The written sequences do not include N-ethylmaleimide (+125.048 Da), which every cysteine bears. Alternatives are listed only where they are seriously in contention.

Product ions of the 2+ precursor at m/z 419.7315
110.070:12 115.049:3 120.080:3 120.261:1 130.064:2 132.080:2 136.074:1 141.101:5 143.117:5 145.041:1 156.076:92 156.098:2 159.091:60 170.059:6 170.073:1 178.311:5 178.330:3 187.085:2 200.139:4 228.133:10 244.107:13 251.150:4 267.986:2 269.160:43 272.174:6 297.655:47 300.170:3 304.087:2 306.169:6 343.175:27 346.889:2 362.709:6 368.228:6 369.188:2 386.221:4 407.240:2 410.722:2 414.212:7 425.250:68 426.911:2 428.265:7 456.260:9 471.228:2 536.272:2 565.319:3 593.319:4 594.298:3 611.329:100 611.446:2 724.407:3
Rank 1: GGIWGVIH
Confidence: confident
Modifications: none; Elemental formula: C40H59N11O9; Theoretical neutral mass: 837.4497 Da; Mass error: -1.5 ppm; Bond coverage: 6 of 7; Observed mass: 837.448 Da; Termini: one end was not made by the enzyme; Order not fixed by the main ion series: none
Marked peaks: {"y1": 156.076, "y2": 269.160, "y3": 368.228, "y4": 425.250, "y5": 611.329, "y5(2+)": 306.169, "y6": 724.407, "y6(2+)": 362.709, "b2": 115.049, "b3": 228.133, "b4": 414.212, "b5": 471.228, "y2-18": 251.150, "y4-18": 407.240, "a3": 200.139, "parent-18(2+)": 410.722, "int. WG": 244.107, "int. IW-28": 272.174, "int. IW": 300.170, "int. WGV": 343.175, "int. IWGV": 456.260, "immonium H": 110.070, "immonium W": 159.091}

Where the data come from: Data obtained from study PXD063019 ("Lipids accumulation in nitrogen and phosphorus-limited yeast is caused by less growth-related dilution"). The study covers Yarrowia lipolytica and Rhodotorula toruloides. Experimental condition: strain: IFO0880; material: cells; method: label-free data-dependent acquisition, Orbitrap Fusion Lumos. Cleaved with trypsin. Method used for fragmentation: HCD.